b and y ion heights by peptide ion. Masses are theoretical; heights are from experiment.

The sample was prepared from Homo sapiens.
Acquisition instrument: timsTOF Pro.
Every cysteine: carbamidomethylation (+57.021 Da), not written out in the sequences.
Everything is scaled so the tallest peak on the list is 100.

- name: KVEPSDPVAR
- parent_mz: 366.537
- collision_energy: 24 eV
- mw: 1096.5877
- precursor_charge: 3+
1. 656.325 = 54 b6
2. 644.336 = 53 y6
3. 557.304 = 46 y5
4. 541.298 = 39 b5
5. 454.266 = 40 b4
6. 442.277 = 72 y4
7. 371.198 = 100 y7++
8. 357.213 = 56 b3
9. 345.224 = 45 y3
10. 246.156 = 38 y2

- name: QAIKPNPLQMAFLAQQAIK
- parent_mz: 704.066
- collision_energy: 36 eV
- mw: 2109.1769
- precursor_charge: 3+
1. 1248.677 = 21 y11
2. 1121.614 = 8 b10
3. 1120.618 = 18 y10
4. 991.566 = 10 y18++
5. 990.573 = 30 b9
6. 989.578 = 52 y9
7. 918.541 = 46 y8
8. 899.506 = 41 y16++
9. 862.515 = 25 b8
10. 826.453 = 37 b15++
11. 771.472 = 43 y7
12. 762.424 = 19 b14++
13. 749.430 = 25 b7
14. 658.388 = 85 y6
15. 652.378 = 26 b6
16. 596.829 = 50 b11++
17. 587.351 = 45 y5
18. 561.310 = 20 b10++
19. 495.790 = 47 b9++
20. 459.293 = 28 y4
21. 431.761 = 72 b8++
22. 375.219 = 100 b7++
23. 313.187 = 30 b3

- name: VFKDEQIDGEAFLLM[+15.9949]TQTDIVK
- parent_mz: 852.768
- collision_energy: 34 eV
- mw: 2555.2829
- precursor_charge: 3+
1. 1324.718 = 22 y11
2. 1177.650 = 6 y10
3. 1161.542 = 57 b10
4. 1156.062 = 25 b20++
5. 1155.580 = 36 y20++
6. 1064.566 = 22 y9
7. 1032.500 = 18 b9
8. 975.478 = 32 b8
9. 951.482 = 85 y8
10. 860.451 = 5 b7
11. 804.446 = 10 y7
12. 803.412 = 52 b14++
13. 747.367 = 78 b6
14. 746.870 = 48 b13++
15. 703.398 = 32 y6
16. 698.381 = 46 y12++
17. 690.328 = 26 b12++
18. 662.863 = 57 y11++
19. 619.309 = 5 b5
20. 616.793 = 39 b11++
21. 575.340 = 40 y5
22. 532.786 = 51 y9++
23. 490.266 = 29 b4
24. 488.243 = 64 b8++
25. 476.244 = 100 y8++
26. 402.727 = 49 y7++
27. 359.265 = 55 y3
28. 246.181 = 49 y2

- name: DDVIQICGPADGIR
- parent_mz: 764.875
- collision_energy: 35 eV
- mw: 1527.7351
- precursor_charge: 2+
1. 1298.688 = 29 y12
2. 1199.620 = 34 y11
3. 1086.536 = 22 y10
4. 1069.498 = 32 b10
5. 958.477 = 23 y9
6. 845.393 = 100 y8
7. 844.387 = 19 b7
8. 685.363 = 57 y7
9. 684.356 = 75 b6
10. 628.341 = 41 y6
11. 571.272 = 42 b5
12. 460.251 = 36 y4
13. 443.214 = 27 b4
14. 345.224 = 51 y3
15. 330.130 = 63 b3
16. 231.061 = 33 b2

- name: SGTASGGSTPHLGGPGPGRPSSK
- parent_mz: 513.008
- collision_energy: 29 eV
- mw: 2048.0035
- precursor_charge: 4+
1. 996.522 = 50 y11
2. 882.479 = 55 y9
3. 823.424 = 50 y18++
4. 785.426 = 36 y8
5. 766.402 = 100 y16++
6. 672.363 = 74 y14++
7. 631.352 = 67 y6
8. 441.743 = 40 y9++

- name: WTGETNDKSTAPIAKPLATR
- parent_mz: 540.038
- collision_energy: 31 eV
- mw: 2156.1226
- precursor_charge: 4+
1. 1191.528 = 49 b11
2. 966.609 = 65 y9
3. 756.473 = 7 y7
4. 685.436 = 61 y6
5. 677.414 = 57 y13++
6. 557.341 = 59 y5
7. 510.225 = 54 b9++
8. 483.808 = 100 y9++
9. 347.204 = 53 y3

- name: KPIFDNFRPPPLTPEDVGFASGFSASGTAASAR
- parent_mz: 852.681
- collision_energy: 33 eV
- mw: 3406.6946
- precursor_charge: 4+
1. 1240.592 = 27 y14
2. 1192.108 = 19 b22++
3. 1169.555 = 24 y13
4. 1163.597 = 37 b21++
5. 1120.081 = 23 b20++
6. 1084.562 = 49 b19++
7. 1082.522 = 34 y12
8. 1025.501 = 40 y11
9. 1018.547 = 12 b8
10. 1011.028 = 61 b18++
11. 982.517 = 16 b17++
12. 942.940 = 35 y20++
13. 932.983 = 17 b16++
14. 878.433 = 36 y10
15. 791.401 = 60 y9
16. 762.422 = 38 b13++
17. 722.844 = 21 y16++
18. 720.363 = 57 y8
19. 711.898 = 32 b12++
20. 633.331 = 100 y7
21. 601.334 = 37 b5
22. 576.310 = 57 y6
23. 541.765 = 45 y12++
24. 475.262 = 37 y5
25. 439.720 = 50 y10++
26. 404.225 = 41 y4
27. 333.188 = 22 y3
28. 226.155 = 35 b2